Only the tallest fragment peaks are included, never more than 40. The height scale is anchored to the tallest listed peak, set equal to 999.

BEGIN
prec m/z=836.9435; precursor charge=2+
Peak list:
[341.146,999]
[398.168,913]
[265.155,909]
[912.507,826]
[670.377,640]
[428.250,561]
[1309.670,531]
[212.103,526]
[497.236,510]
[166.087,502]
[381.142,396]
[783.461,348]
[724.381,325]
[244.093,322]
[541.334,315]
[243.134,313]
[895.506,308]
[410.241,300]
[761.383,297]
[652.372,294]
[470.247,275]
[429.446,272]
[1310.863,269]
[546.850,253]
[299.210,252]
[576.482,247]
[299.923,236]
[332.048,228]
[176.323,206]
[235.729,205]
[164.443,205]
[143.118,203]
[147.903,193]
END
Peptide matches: {"GLKEIELEPNEGVVF": "99%"}
PTMs: none
Elemental formula: C76H121N17O25
Calculated mass: 1671.8720 Da
Precursor error: +0.3 ppm
Bond coverage: 9 of 14
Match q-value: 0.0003
Taxon: Caenorhabditis elegans
Observed mass: 1671.872 Da
Order taken from the database: G1-K3, P9-G12
Assignments:
143.118,a2
166.087,y1
212.103,internal-PN
243.134,internal-EI
244.093,internal-NE
265.155,y2
299.210,b3
341.146,internal-EPN
398.168,internal-PNEG
410.241,b4-H2O
428.250,b4
497.236,internal-PNEGV
541.334,b5
652.372,b6-H2O
670.377,b6
761.383,y7
783.461,b7
912.507,b8
1309.670,b12

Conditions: The sample was sourced from Caenorhabditis elegans. Sample conditions: strain: syp-4::ha(ie29); gfp::cosa-1(meIs8); genotype: HA-tagged SYP-4, GFP-tagged COSA-1; material: meiotic nuclei from germline; time: young adult (48 hours after L1); medium: peptone-enriched nematode growth medium with E. coli OP50; treatment: bait: anti-HA antibody (SYP-4::HA); extract: anti-HA immunoprecipitation, in-gel digestion. Digest: chymotrypsin.